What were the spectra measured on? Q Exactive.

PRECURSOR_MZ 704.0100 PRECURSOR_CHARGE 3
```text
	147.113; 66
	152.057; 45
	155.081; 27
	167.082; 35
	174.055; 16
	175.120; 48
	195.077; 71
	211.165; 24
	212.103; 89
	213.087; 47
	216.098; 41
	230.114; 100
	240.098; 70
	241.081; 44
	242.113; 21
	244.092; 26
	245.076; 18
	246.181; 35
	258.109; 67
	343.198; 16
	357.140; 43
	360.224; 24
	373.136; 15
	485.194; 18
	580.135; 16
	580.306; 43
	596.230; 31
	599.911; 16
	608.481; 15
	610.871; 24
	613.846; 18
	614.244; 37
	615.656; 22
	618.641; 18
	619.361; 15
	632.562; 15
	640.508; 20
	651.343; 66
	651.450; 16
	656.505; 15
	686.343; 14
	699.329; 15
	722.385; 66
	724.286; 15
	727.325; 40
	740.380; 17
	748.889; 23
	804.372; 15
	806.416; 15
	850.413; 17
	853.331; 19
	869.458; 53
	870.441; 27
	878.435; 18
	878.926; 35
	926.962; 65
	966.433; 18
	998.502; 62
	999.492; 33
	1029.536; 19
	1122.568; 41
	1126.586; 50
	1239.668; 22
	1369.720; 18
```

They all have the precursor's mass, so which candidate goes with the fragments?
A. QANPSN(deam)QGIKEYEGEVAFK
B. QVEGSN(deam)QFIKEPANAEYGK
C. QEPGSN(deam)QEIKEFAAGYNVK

Final answer: C, QEPGSN(deam)QEIKEFAAGYNVK.

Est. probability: 95%
Matched peaks: y1 (147.11) | internal PG (155.08) | internal N(deam)Q-CO (216.10) | a2 (230.11) | b2-H2O (240.10) | b2-NH3 (241.08) | internal PGS (242.11) | internal N(deam)Q (244.09) | y2 (246.18) | b2 (258.11) | y3-NH3 (343.20) | internal PGSN(deam) (357.14) | y3 (360.22) | internal N(deam)QE (373.14) | internal PGSN(deam)Q (485.19) | y5 (580.31) | b6-H2O (596.23) | b6 (614.24) | y6 (651.34) | y7 (722.39) | b7-H2O (724.29) | y13-NH3 2+ (740.38) | y13 2+ (748.89) | y14 2+ (806.42) | b8-H2O (853.33) | y8 (869.46) | y16 2+ (878.44) | y16 2+ 13C (878.93) | y17 2+ (926.96) | b9-H2O (966.43) | y9 (998.50) | y9 13C (999.49) | y10 (1126.59) | y11 (1239.67)